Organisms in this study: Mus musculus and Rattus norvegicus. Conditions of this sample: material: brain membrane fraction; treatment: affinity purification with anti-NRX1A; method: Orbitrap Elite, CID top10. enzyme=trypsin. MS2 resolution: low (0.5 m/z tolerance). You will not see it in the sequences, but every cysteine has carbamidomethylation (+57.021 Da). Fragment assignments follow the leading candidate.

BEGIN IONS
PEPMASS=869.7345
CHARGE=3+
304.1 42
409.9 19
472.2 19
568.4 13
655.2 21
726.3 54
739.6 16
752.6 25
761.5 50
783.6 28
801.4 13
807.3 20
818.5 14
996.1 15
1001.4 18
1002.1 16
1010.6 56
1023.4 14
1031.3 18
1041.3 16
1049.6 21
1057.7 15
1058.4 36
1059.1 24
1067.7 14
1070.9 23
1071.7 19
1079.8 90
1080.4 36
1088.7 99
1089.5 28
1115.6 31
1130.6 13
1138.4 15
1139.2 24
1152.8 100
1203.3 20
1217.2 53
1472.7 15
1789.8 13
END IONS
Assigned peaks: {"b23^2": 1152.8, "y20^2": 1088.7, "y20^3": 726.3, "b24^2": 1217.2, "y13^2": 761.5, "y2": 304.1, "y22^3": 783.6, "y13-H2O^2": 752.6, "y23^3": 807.3, "y7^2": 409.9, "b21-H2O^2 or b21-NH3^2": 1001.4, "b15": 1472.7, "y7": 818.5, "y7-NH3 or y23-H2O^3": 801.4, "y10^2": 568.4, "b18": 1789.8}
ID: TSATAPAGGEQDRTESTETGAREER
Assignment confidence: 90%
Other contenders: none
Mods: none
Formula: C101H167N35O46
Precursor error: +0.5 ppm
Share of listed intensity explained: 49%
Bond coverage: 8 of 24
Protein: Voltage-dependent N-type calcium channel subunit alpha-1B (Cacna1b, O55017)